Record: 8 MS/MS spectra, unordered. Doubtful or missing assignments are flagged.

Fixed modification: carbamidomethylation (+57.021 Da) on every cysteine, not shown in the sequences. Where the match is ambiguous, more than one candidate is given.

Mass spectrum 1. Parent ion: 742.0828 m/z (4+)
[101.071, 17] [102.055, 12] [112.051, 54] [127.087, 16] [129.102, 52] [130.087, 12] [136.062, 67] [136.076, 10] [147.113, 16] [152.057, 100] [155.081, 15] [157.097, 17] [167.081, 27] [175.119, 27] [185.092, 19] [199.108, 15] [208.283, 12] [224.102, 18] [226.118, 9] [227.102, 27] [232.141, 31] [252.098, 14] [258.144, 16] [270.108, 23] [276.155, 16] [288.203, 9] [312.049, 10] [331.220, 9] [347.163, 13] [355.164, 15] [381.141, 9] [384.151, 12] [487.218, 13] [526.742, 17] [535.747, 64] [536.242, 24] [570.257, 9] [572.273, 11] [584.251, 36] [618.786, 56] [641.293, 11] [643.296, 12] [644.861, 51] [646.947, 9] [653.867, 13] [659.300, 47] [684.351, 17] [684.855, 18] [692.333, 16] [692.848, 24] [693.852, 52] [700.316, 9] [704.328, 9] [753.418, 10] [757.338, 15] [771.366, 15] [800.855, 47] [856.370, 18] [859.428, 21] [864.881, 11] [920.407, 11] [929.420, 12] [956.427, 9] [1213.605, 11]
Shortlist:
#1 AKEDQAQPSVETDGNT[Phospho]PKESIPNGDEK picked at isotope +1 (uncertain)
#2 AKEDQAQPS[Phospho]VETDGNTPKESIPNGDEK picked at isotope +1 (outside chance)
#3 AKEDQAQPSVET[Phospho]DGNTPKESIPNGDEK picked at isotope +1 (outside chance)
The doubt is over which residue is modified.
Peaks accounted for, assuming the first: [(147.113, "y1"), (276.155, "y2"), (659.300, "y6"), (859.428, "y8"), (1213.605, "y11"), (572.273, "b5"), (643.296, "b6"), (771.366, "b7"), (700.316, "b13²⁺"), (129.102, "y1-H2O"), (130.087, "y1-NH3"), (258.144, "y2-H2O"), (641.293, "y6-H2O"), (101.071, "immonium Q"), (102.055, "immonium E")]

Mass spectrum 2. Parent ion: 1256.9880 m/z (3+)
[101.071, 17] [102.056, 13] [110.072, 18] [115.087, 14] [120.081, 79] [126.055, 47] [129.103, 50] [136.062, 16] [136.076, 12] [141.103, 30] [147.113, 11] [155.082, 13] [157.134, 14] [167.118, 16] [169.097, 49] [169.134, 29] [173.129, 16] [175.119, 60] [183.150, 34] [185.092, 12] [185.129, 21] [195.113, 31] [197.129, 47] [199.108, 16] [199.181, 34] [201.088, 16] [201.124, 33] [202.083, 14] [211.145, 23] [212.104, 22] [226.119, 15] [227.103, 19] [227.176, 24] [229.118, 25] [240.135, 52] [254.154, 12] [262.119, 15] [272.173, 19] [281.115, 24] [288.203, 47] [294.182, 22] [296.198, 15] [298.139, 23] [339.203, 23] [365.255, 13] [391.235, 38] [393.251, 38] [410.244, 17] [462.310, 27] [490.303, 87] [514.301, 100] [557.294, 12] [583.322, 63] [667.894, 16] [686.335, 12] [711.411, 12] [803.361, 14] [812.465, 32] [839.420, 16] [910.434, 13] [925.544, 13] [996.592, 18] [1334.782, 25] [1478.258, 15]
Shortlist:
#1 LLPPPVVPSFNLEDSILSDNSTPLQAITKS[Phospho]PELR picked at isotope +1 (uncertain)
#2 LLPPPVVPSFN[Deamidated]LEDSILSDNSTPLQAITKS[Phospho]PELR (outside chance)
#3 LLPPPVVPSFNLEDSILSDN[Deamidated]STPLQAITKS[Phospho]PELR (outside chance)
A deamidated peptide is hard to tell from a heavier isotope of the unmodified one.
Peaks accounted for, assuming the first: [(175.119, "y1"), (288.203, "y2"), (514.301, "y4"), (910.434, "y7"), (227.176, "b2"), (583.322, "y5-H3PO4"), (711.411, "y6-H3PO4"), (812.465, "y7-H3PO4"), (925.544, "y8-H3PO4"), (996.592, "y9-H3PO4"), (1334.782, "y12-H3PO4"), (667.894, "y12-H3PO4²⁺"), (199.181, "a2"), (294.182, "int(PPV)"), (296.198, "int(PVV)"), (339.203, "int(PLQ)"), (391.235, "int(PPPV)"), (393.251, "int(PPVV)"), (490.303, "int(PPPVV)"), (101.071, "immonium Q"), (102.056, "immonium E"), (120.081, "immonium F")]

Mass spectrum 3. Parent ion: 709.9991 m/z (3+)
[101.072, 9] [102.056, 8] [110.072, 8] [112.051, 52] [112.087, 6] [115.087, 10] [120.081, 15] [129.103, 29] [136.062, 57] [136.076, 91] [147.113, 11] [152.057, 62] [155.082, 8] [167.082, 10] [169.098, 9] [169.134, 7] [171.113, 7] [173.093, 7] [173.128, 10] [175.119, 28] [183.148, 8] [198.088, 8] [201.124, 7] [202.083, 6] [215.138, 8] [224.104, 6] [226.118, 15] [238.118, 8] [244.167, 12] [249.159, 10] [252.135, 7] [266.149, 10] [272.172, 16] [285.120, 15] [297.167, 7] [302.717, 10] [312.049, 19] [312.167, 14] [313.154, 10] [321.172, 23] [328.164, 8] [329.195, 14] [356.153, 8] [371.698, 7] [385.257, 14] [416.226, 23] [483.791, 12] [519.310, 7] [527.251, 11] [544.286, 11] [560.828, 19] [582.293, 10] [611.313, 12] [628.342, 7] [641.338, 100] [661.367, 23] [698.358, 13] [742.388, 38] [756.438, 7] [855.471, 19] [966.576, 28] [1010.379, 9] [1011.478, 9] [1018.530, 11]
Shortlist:
#1 STGAS[Phospho]PVQSDVYITPQSPGR picked at isotope +1 (favoured)
#2 S[Phospho]TGASPVQSDVYITPQSPGR picked at isotope +1 (outside chance)
#3 ST[Phospho]GASPVQSDVYITPQSPGR picked at isotope +1 (outside chance)
The doubt is over which residue is modified.
Peaks accounted for, assuming the first: [(175.119, "y1"), (329.195, "y3"), (416.226, "y4"), (544.286, "y5"), (641.338, "y6"), (321.172, "y6²⁺"), (742.388, "y7"), (371.698, "y7²⁺"), (855.471, "y8"), (1018.530, "y9"), (1010.379, "b10"), (312.167, "y3-NH3"), (527.251, "y5-NH3"), (582.293, "b7-H3PO4"), (1011.478, "b11-H3PO4"), (313.154, "int(PQS)"), (101.072, "immonium Q"), (112.087, "immonium R-NH3"), (136.076, "immonium Y")]

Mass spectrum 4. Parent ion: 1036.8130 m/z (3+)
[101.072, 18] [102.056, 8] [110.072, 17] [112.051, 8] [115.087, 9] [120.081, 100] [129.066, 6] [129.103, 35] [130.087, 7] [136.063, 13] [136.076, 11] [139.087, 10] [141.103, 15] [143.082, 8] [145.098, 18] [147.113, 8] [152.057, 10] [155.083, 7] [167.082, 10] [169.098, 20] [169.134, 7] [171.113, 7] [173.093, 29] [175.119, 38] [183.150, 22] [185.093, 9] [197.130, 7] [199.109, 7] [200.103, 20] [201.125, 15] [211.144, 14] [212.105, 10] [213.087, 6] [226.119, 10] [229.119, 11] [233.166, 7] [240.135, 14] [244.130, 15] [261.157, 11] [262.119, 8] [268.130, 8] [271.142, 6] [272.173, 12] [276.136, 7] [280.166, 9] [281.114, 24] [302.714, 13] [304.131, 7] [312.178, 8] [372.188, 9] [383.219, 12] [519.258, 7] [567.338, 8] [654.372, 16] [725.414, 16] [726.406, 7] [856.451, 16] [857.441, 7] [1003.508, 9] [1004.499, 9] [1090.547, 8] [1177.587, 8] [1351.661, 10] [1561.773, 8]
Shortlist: unknown

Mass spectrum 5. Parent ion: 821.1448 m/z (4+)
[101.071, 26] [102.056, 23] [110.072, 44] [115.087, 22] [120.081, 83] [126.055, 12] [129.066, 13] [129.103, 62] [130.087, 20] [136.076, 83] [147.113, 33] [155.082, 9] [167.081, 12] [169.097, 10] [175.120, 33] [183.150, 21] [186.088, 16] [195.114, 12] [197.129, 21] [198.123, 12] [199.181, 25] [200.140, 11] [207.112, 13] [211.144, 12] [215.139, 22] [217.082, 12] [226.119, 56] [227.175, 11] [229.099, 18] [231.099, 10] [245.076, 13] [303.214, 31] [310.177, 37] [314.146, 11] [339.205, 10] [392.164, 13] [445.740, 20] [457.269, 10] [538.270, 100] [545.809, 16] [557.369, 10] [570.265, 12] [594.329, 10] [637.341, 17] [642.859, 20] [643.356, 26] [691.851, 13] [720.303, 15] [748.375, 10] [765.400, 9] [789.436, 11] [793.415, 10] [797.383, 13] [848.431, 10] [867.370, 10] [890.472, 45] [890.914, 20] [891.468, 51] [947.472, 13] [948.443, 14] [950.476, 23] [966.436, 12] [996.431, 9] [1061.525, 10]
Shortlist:
#1 KAS[Phospho]TTSQLSVDLEDEHGIPQIGQQVPMYK picked at isotope +2 (outside chance)
#2 KASTTS[Phospho]QLSVDLEDEHGIPQIGQQVPMYK picked at isotope +2 (outside chance)
#3 KAST[Phospho]TSQLSVDLEDEHGIPQIGQQVPMYK picked at isotope +2 (outside chance)
#4 KASTT[Phospho]SQLSVDLEDEHGIPQIGQQVPMYK picked at isotope +2 (outside chance)
The doubt is over which residue is modified.
Peaks accounted for, assuming the first: [(147.113, "y1"), (310.177, "y2"), (538.270, "y4"), (637.341, "y5"), (765.400, "y6"), (950.476, "y8"), (200.140, "b2"), (129.103, "y1-H2O"), (130.087, "y1-NH3"), (748.375, "y6-NH3"), (966.436, "b9-H2O"), (890.914, "b17-H3PO4²⁺"), (947.472, "b18-H3PO4²⁺"), (314.146, "int(GQQ)"), (339.205, "int(IPQ)"), (392.164, "int(PMY)"), (101.071, "immonium Q"), (102.056, "immonium E"), (110.072, "immonium H"), (136.076, "immonium Y")]

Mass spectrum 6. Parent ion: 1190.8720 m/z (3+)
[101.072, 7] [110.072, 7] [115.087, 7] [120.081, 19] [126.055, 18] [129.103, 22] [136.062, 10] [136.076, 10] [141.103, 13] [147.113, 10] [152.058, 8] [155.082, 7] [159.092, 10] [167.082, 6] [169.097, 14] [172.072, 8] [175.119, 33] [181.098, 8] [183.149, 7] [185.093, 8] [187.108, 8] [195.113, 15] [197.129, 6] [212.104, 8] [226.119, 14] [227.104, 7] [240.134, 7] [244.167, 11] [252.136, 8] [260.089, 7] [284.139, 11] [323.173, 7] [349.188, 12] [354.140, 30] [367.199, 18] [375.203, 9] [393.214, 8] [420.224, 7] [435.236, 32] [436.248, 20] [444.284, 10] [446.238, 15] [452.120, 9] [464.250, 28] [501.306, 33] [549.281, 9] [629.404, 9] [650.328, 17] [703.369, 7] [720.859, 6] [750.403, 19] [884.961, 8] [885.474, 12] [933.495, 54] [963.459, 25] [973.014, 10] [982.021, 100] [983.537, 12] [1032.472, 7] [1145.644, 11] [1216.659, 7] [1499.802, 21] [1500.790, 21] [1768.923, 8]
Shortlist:
#1 S[Phospho]GSGT[Phospho]PDTTSDASVLAPPPTAPWAGTETQKGPSLK picked at isotope +1 (outside chance)
#2 SGS[Phospho]GT[Phospho]PDTTSDASVLAPPPTAPWAGTETQKGPSLK picked at isotope +1 (outside chance)
#3 SGSGT[Phospho]PDTTSDAS[Phospho]VLAPPPTAPWAGTETQKGPSLK picked at isotope +1 (outside chance)
#4 S[Phospho]GS[Phospho]GTPDTTSDASVLAPPPTAPWAGTETQKGPSLK picked at isotope +1 (outside chance)
The doubt is over which residue is modified.
Peaks accounted for, assuming the first: [(147.113, "y1"), (444.284, "y4"), (501.306, "y5"), (629.404, "y6"), (1216.659, "y12"), (1499.802, "y14"), (750.403, "y14²⁺"), (1768.923, "y17"), (884.961, "y17²⁺"), (933.495, "y18²⁺"), (982.021, "y19²⁺"), (129.103, "y1-H2O"), (973.014, "y19-H2O²⁺"), (452.120, "b5-H3PO4"), (367.199, "int(PPTA)"), (393.214, "int(PPPT)"), (464.250, "int(PPPTA)"), (650.328, "int(PPTAPW)"), (101.072, "immonium Q"), (159.092, "immonium W")]

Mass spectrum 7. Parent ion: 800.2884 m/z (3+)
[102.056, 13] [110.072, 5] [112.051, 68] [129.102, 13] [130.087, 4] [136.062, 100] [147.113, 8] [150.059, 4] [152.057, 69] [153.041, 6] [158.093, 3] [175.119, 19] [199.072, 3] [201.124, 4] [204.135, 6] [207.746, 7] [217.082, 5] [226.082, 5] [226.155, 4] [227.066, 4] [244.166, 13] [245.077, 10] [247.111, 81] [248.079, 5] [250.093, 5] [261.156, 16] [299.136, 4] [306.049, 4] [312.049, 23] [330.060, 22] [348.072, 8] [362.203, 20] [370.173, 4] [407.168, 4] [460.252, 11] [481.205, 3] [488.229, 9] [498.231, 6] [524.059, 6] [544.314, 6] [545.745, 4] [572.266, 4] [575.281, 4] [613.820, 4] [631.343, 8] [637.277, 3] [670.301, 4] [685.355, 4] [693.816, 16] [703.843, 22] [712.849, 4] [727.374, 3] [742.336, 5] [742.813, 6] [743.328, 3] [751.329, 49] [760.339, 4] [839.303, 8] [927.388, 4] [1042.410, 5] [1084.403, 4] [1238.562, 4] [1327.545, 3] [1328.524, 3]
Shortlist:
#1 IPTNEDS[Phospho]DDDEDENSS[Phospho]ITGGK picked at isotope +1 (favoured)
#2 IPTNEDS[Phospho]DDDEDENS[Phospho]SITGGK picked at isotope +1 (outside chance)
#3 IPT[Phospho]NEDSDDDEDENSS[Phospho]ITGGK picked at isotope +1 (outside chance)
The doubt is over which residue is modified.
Peaks accounted for, assuming the first: [(147.113, "y1"), (204.135, "y2"), (261.156, "y3"), (362.203, "y4"), (670.301, "b6"), (129.102, "y1-H2O"), (130.087, "y1-NH3"), (544.314, "y6-H3PO4"), (631.343, "y7-H3PO4"), (1084.403, "b10-H3PO4"), (102.056, "immonium E")]

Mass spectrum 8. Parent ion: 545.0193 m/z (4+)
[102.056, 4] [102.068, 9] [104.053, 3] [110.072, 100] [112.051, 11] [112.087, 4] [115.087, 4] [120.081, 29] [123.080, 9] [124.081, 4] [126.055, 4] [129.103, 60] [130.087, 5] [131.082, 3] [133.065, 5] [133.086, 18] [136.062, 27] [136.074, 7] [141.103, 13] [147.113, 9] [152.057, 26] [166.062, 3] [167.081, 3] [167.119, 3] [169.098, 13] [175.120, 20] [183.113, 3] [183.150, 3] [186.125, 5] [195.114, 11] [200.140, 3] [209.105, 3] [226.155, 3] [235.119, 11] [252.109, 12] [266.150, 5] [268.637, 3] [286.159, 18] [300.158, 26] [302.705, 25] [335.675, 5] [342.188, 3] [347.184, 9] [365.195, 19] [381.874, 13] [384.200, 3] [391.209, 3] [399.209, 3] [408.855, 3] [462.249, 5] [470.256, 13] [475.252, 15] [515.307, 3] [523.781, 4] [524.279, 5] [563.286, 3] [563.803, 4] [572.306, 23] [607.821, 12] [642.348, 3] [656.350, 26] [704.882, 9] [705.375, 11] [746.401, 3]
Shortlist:
#1 HNIPHAPPAPPS[Phospho]VHERPSR picked at isotope +1 (probable)
Peaks accounted for: [(175.120, "y1"), (515.307, "y4"), (391.209, "y6²⁺"), (252.109, "b2"), (365.195, "b3"), (462.249, "b4"), (300.158, "b5²⁺"), (335.675, "b6²⁺"), (384.200, "b7²⁺"), (475.252, "y8-H3PO4²⁺"), (523.781, "y9-H3PO4²⁺"), (572.306, "y10-H3PO4²⁺"), (607.821, "y11-H3PO4²⁺"), (656.350, "y12-H3PO4²⁺"), (704.882, "y13-H3PO4²⁺"), (347.184, "b3-H2O"), (141.103, "int(AP-CO)"), (167.119, "int(PP-CO)"), (169.098, "int(AP)"), (195.114, "int(PP)"), (209.105, "int(HA)"), (235.119, "int(PH)"), (266.150, "int(APP)"), (102.056, "immonium E"), (110.072, "immonium H"), (112.087, "immonium R-NH3"), (524.279, "y9-H3PO4²⁺ iso1")]

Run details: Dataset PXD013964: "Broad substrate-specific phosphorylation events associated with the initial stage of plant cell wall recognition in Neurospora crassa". Sample source (organism): Neurospora crassa. Mycelia lysed, reduced, alkylated, trypsin digested, C18 desalted; 200 µg peptides enriched for phosphopeptides by Fe3+-NTA IMAC; label-free LC-MS/MS on Q Exactive (HF) for global and phospho-proteome. Proteolytic enzyme: trypsin.